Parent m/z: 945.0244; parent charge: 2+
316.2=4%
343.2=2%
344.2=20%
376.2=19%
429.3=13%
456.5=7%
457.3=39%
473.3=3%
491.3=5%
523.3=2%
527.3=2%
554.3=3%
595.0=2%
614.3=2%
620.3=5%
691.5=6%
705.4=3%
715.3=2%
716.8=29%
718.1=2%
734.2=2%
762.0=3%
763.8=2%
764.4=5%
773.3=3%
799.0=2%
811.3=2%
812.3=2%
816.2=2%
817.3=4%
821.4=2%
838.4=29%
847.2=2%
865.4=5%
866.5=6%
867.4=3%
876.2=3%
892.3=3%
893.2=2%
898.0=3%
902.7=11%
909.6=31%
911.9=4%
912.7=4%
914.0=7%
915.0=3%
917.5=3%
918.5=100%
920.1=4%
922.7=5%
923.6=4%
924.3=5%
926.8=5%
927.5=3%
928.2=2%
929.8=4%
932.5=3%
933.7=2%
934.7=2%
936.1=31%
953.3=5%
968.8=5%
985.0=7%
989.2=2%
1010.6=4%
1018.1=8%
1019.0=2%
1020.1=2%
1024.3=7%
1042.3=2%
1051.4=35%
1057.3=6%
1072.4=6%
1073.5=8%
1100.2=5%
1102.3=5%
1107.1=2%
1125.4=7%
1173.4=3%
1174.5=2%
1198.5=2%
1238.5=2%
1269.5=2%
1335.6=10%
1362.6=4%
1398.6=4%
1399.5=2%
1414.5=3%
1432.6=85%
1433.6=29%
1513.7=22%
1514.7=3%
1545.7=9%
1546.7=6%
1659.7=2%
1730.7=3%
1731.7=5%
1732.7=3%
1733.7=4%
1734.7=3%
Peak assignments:
918.5	b7-H2O
1432.6	y11
457.3	b2
1051.4	b8
936.1	prec-H2O²⁺
838.4	y5
1433.6	y11 M+1
716.8	y11²⁺
1513.7	b12
344.2	b1
376.2	y1
429.3	a2
1335.6	y10
1545.7	y12
1024.3	y7
1125.4	y8
1546.7	y12 M+1
691.5	y4
491.3	y2
953.3	y6
865.4	b6
764.4	b5
620.3	y3
1398.6	b11
316.2	a1
554.3	b3
1514.7	b12 M+1
473.3	y2-H2O
1198.5	b9
1269.5	b10
1399.5	b11 M+1
Peptide candidates:
#1 [TMT6plex]-NLPPLTADFAEDK[TMT6plex] (0.99)
Monoisotopic mass: 1888.0348 Da; Precursor error: -0.3 ppm; Backbone bonds with an ion: 11 of 12; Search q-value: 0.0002; Measured neutral mass: 1888.034 Da; Order not shown by the fragments: P4-L5

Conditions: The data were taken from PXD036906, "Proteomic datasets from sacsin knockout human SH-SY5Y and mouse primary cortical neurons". The specimen is from Mus musculus. Digestion enzyme: trypsin. Frag. method: CID. Fragment tolerance: 0.5 m/z.